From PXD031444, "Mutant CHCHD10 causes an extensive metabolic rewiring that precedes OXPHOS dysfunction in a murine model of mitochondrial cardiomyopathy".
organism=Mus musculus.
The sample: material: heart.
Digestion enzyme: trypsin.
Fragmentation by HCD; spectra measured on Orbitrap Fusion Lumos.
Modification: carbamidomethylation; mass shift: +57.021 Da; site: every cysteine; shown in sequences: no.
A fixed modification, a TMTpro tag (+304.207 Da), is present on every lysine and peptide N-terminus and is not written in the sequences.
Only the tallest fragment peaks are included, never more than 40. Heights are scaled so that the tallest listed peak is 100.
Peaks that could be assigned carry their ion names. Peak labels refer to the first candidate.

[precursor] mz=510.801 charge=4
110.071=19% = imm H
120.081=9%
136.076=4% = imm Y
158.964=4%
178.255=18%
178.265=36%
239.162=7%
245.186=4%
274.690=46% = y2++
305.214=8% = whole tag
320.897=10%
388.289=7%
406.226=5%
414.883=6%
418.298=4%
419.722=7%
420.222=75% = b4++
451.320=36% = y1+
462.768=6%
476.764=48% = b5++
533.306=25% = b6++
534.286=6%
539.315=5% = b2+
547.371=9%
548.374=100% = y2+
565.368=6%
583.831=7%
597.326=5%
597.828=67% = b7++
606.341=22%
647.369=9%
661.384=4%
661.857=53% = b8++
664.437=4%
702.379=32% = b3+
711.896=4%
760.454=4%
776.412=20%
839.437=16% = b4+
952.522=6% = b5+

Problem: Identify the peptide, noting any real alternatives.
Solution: AYYHLLEQVAPK, probability 99%